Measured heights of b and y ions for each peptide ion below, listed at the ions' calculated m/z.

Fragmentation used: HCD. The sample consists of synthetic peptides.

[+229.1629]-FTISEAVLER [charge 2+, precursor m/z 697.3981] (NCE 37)
175.12	100	y(1)
304.16	8	y(2)
377.24	40	b(1)
417.25	9	y(3)
478.29	36	b(2)
516.31	5	y(4)
587.35	43	y(5)
591.37	26	b(3)
678.40	19	b(4)
716.39	8	y(6)
803.43	30	y(7)
807.45	61	b(5)
878.48	89	b(6)
916.51	22	y(8)
977.55	52	b(7)
1017.56	49	y(9)
1090.63	12	b(8)
1219.68	16	b(9)

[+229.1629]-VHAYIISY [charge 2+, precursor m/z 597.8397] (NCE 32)
182.08	15	y(1)
269.11	25	y(2)
329.24	5	b(1)
350.70	100	b(4)^2
382.20	2	y(3)
407.24	40	b(5)^2
463.79	3	b(6)^2
466.30	15	b(2)
507.30	4	b(7)^2
537.33	53	b(3)
700.40	86	b(4)
813.48	54	b(5)
926.57	11	b(6)
1013.60	1	b(7)

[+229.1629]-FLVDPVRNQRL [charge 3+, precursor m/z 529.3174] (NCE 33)
377.24	2	b(1)
441.77	100	y(7)^2
490.32	3	b(2)
530.30	1	y(4)
589.39	2	b(3)
704.42	28	b(4)

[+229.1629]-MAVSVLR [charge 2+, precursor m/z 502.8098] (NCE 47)
175.12	100	y(1)
288.20	7	y(2)
361.21	33	b(1)
387.27	5	y(3)
432.25	60	b(2)
474.30	7	y(4)
531.32	54	b(3)
573.37	5	y(5)
618.35	71	b(4)
644.41	11	y(6)
717.42	7	b(5)

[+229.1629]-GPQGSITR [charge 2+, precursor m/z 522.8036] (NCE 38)
175.12	100	y(1)
276.17	7	y(2)
287.19	31	b(1)
379.71	7	y(7)^2
512.30	13	b(3)
533.30	9	y(5)
569.32	23	b(4)
656.36	63	b(5)
758.42	28	y(7)
769.44	39	b(6)
870.49	38	b(7)

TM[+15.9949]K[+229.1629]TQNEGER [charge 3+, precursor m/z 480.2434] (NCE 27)
175.12	6	y(1)
249.09	19	b(2)
303.68	37	b(3)^2
354.20	21	b(4)^2
361.18	19	y(3)
417.19	5	y(7)^2
418.23	17	b(5)^2
475.25	15	b(6)^2
490.23	18	y(4)
539.77	6	b(7)^2
595.82	100	y(8)^2
604.27	82	y(5)
606.35	5	b(3)
669.34	12	y(9)^2
707.40	3	b(4)
732.33	23	y(6)
833.37	18	y(7)

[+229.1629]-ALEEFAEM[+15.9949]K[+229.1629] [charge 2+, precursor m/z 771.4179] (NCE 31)
301.21	100	b(1)
376.28	54	y(1)
414.29	68	b(2)
523.31	37	y(2)
543.33	84	b(3)
652.35	23	y(3)
672.38	90	b(4)
723.39	26	y(4)
819.45	53	b(5)
870.46	33	y(5)
890.48	47	b(6)
999.50	30	y(6)
1019.52	70	b(7)
1128.54	25	y(7)
1166.56	12	b(8)
1241.63	23	y(8)

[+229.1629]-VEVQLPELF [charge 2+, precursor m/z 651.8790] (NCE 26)
166.09	3	y(1)
279.17	10	y(2)
505.27	25	y(4)
557.35	3	b(3)
618.35	4	y(5)
685.41	24	b(4)
798.49	100	b(5)
1024.59	51	b(7)
1137.67	4	b(8)

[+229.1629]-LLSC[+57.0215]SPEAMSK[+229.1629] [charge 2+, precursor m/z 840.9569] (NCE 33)
343.25	100	b(1)
376.28	60	y(1)
456.34	60	b(2)
463.31	50	y(2)
543.37	40	b(3)
594.35	20	y(3)
665.39	30	y(4)
703.40	30	b(4)
790.43	40	b(5)
891.48	80	y(6)
978.51	30	y(7)
1016.53	20	b(7)
1087.57	10	b(8)
1138.54	20	y(8)
1218.61	10	b(9)
1225.58	30	y(9)
1338.66	30	y(10)

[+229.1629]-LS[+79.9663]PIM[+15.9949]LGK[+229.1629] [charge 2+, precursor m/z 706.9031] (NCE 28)
343.25	53	b(1)
376.28	42	y(1)
433.30	25	y(2)
510.25	92	b(2)
546.38	22	y(3)
693.42	20	y(4)
720.39	15	b(4)
806.50	3	y(5)
867.42	5	b(5)
903.55	100	y(6)
980.51	4	b(6)
1037.53	5	b(7)
1070.55	4	y(7)

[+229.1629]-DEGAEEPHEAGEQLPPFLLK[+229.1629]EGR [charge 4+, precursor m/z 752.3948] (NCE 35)
175.12	13	y(1)
232.14	13	y(2)
345.20	15	b(1)
361.18	3	y(3)
416.27	2	y(5)^2
472.81	2	y(6)^2
474.24	10	b(2)
531.26	11	b(3)
547.75	40	b(8)^2
594.87	18	y(8)^2
602.30	29	b(4)
612.27	37	b(9)^2
643.40	100	y(9)^2
647.79	16	b(10)^2
676.30	12	b(11)^2
684.05	8	y(16)^3
699.94	13	y(10)^2
716.40	13	y(17)^3
718.44	3	y(4)
731.34	52	b(5)
740.82	17	b(12)^2
763.97	5	y(11)^2
804.85	17	b(13)^2
828.49	3	y(12)^2
831.52	5	y(5)
857.00	14	y(13)^2
860.38	95	b(6)
861.39	37	b(14)^2
892.52	23	y(14)^2
944.61	3	y(6)
957.04	14	y(15)^2
1025.57	3	y(16)^2
1074.09	2	y(17)^2
1091.68	3	y(7)
1188.73	13	y(8)
1285.78	40	y(9)

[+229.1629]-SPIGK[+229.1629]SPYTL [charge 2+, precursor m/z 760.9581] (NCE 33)
233.15	3	y(2)
317.20	100	b(1)
396.21	1	y(3)
471.31	23	b(5)^2
493.27	9	y(4)
514.83	46	b(6)^2
527.34	16	b(3)
554.33	1	y(8)^2
563.36	2	b(7)^2
580.30	4	y(5)
584.36	4	b(4)
602.86	36	y(9)^2
644.89	74	b(8)^2
695.41	69	b(9)^2
937.56	4	y(6)
941.62	7	b(5)
994.58	19	y(7)
1028.65	7	b(6)
1107.66	3	y(8)
1204.71	55	y(9)

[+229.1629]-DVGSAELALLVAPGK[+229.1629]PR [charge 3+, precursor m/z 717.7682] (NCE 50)
175.12	7	y(1)
272.17	11	y(2)
345.20	29	b(1)
392.26	3	y(5)^2
427.77	1	y(6)^2
444.27	12	b(2)
501.29	14	b(3)
588.32	33	b(4)
659.36	40	b(5)
682.45	3	y(11)^2
686.45	2	y(4)
783.50	16	y(5)
788.40	100	b(6)
854.54	10	y(6)
901.48	27	b(7)
953.61	8	y(7)
972.52	19	b(8)
1066.69	5	y(8)
1085.60	3	b(9)
1179.78	2	y(9)
1250.81	2	y(10)

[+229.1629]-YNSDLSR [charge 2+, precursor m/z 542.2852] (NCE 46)
175.12	100	y(1)
262.15	15	y(2)
375.24	64	y(3)
393.23	22	b(1)
507.28	17	b(2)
577.29	10	y(5)
594.31	10	b(3)
691.34	12	y(6)
709.34	73	b(4)